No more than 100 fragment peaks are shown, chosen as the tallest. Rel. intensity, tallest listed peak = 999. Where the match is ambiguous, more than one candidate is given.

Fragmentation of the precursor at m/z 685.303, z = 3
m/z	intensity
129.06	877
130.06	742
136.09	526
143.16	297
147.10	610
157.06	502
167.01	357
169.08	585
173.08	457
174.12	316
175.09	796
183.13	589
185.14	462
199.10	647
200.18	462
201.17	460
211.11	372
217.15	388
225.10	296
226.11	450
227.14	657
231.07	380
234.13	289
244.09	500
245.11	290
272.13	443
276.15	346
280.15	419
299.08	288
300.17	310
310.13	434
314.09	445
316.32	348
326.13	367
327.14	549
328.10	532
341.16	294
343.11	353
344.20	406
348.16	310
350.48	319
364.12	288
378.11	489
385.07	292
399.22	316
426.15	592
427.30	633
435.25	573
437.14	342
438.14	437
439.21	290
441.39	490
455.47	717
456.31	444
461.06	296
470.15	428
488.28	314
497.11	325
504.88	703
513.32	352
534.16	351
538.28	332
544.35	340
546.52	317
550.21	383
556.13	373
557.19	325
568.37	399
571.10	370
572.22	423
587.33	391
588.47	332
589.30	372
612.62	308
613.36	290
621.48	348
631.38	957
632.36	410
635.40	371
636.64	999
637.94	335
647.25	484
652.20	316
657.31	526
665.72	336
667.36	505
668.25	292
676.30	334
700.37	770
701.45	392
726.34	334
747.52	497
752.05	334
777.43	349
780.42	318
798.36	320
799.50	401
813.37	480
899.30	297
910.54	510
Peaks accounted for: {"147.10": "y1 +K", "234.13": "y2 +S", "348.16": "y3 +N", "435.25": "y4 +S", "534.16": "y5 +V", "631.38": "y6 +P", "798.36": "y7 +S(+79.97)", "504.88": "y9 2+ +PL", "244.09": "b2 +EN", "572.22": "b10 2+", "613.36": "y6-H2O", "899.30": "b8-H2O", "632.36": "y6 isotope"}
Match: ENTQIDDTEPLS(+79.97)PVSNSK
How sure: very high
Formula: C81H133N22O38P
Monoisotopic mass: 2052.8889 Da
Matched intensity: 14%
Protein: TP53-binding protein 1 (Tp53bp1, P70399)
Position in protein: 541-558
Precursor neutral mass: 2052.887 Da
Order taken from the database: E1-N2, T3-E9

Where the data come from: Sample origin: Mus musculus. The instrument in this experiment was Orbitrap Fusion Lumos. Expect fragment mass errors of up to 0.5 m/z.